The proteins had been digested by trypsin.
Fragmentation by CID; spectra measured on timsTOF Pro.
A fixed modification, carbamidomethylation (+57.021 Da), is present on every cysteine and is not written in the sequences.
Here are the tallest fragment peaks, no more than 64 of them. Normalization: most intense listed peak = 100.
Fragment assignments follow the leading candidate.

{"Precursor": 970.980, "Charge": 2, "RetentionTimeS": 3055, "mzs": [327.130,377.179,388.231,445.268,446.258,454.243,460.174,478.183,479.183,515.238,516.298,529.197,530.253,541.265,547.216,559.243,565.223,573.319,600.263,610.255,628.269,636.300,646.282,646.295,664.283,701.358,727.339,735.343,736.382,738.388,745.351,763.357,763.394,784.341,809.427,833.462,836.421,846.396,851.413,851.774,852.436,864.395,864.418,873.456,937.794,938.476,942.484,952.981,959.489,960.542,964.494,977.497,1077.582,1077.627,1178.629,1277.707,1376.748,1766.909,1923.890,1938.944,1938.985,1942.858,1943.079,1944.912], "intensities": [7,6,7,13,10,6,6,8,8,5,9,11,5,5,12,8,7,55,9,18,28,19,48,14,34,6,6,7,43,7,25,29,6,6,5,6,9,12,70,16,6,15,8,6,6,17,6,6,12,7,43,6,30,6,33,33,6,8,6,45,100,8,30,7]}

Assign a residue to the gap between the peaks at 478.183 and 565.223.
Spacing 87.040 -> serine (S), residue mass 87.032.

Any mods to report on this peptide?
No modifications to list.

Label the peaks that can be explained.
388.231 y3 | 516.298 y5 | 573.319 y6 | 736.382 y7 | 851.413 y8 | 964.494 y9 | 1077.582 y10 | 1178.629 y11 | 1277.707 y12 | 1376.748 y13 | 1766.909 y17 | 478.183 b5 | 565.223 b6 | 664.283 b7 | 763.357 b8 | 864.395 b9 | 977.497 b10 | 460.174 b5-H2O | 547.216 b6-H2O | 646.282 b7-H2O | 745.351 b8-H2O | 846.396 b9-H2O | 959.489 b10-H2O

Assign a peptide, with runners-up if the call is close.
SSTSDSVVTLLDYGAGNVR
Match probability: 99%

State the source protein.
Imidazole glycerol phosphate synthase hisHF, chloroplastic (HISN4, Q9SZ30), residues 57 to 75 (not unique: other genes encoding it, 1).

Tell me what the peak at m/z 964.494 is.
The peak at m/z 964.494 is assigned to y9, which represents the last 9 residues (LDYGAGNVR), charge 1+.

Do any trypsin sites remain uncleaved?
No missed sites.

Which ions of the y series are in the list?
y3, y5, y6, y7, y8, y9, y10, y11, y12, y13 and y17.